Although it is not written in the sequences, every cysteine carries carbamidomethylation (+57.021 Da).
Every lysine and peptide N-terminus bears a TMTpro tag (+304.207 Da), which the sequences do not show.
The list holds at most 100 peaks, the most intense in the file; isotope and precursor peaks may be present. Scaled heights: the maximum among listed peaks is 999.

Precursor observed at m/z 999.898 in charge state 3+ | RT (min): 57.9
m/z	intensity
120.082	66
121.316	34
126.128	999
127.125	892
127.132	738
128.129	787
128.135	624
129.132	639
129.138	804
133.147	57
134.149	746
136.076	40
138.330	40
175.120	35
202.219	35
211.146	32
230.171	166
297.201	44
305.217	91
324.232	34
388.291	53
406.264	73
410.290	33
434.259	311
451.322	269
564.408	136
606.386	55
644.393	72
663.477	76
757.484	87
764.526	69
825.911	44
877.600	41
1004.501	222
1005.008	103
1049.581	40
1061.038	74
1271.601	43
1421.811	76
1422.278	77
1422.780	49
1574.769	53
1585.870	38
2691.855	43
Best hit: EPLIYESDRDGAIEDIITVLK
Certainty: near certain, 99%
PTMs: only the fixed ones | Cleavages seen: 11 of 20 | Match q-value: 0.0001 | Stretches of unproven order: P2-L3, Y5-E6, S7-A12, I13-D15
Matched peaks: 126.128 [reporter ion], 127.125 [reporter ion], 127.132 [reporter ion], 128.129 [reporter ion], 128.135 [reporter ion], 129.132 [reporter ion], 129.138 [reporter ion], 133.147 [reporter ion], 134.149 [reporter ion], 136.076 [immonium Y], 211.146 [int PL], 305.217 [whole tag], 324.232 [int PLI], 406.264 [a1], 434.259 [b1], 451.322 [y1], 564.408 [y2], 644.393 [b3], 663.477 [y3], 757.484 [b4], 764.526 [y4], 825.911 [b12^2], 877.600 [y5], 1004.501 [b15^2], 1005.008 [b15^2 13C], 1049.581 [b6], 1061.038 [b16^2]

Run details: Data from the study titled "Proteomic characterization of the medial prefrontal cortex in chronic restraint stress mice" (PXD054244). Sample: Mus musculus. Experimental condition: material: medial prefrontal cortex. Proteins were digested with trypsin. Which instrument? Orbitrap Fusion Lumos.